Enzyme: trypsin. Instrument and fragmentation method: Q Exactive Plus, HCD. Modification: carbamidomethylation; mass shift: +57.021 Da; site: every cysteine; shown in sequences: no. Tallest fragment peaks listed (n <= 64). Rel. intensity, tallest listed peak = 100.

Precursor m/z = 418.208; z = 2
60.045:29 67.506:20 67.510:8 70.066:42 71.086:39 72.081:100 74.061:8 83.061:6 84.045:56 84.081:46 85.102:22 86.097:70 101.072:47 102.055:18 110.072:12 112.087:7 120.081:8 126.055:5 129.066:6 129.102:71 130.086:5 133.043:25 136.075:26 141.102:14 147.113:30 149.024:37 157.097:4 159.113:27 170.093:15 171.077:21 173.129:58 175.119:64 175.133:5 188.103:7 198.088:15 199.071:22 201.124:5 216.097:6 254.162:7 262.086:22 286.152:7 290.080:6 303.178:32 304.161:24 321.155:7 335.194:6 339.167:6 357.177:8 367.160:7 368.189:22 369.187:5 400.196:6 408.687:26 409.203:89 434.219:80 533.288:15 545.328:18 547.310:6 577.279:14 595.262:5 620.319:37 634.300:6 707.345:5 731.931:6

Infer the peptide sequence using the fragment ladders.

The precursor at m/z 418.208, charge 2+, has a neutral mass of 834.401 Da.

Series: y; read from: C-terminus; start: water plus a proton (19.018):
y1 175.119: +156.101 = R
y2 303.178: +128.059 = Q
y3 434.219: +131.041 = M
y4 533.288: +99.069 = V
y5 620.319: +87.031 = S
y6 707.345: +87.026 = S
Gap between the last y ion and the whole peptide (MH+): 128.06 = Q

The matching sequence is QSSVMQR, which has a calculated mass of 834.402 Da.

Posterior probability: 99%
Ions assigned: 175.119 y(1); 303.178 y(2); 434.219 y(3); 533.288 y(4); 620.319 y(5); 707.345 y(6); 216.097 b(2); 286.152 y(2)-NH3; 198.088 b(2)-H2O; 199.071 b(2)-NH3; 101.072 a(1); 188.103 a(2); 409.203 precursor-H2O(2+); 60.045 imm. S; 72.081 imm. V; 84.045 imm. Q-NH3; 112.087 imm. R-NH3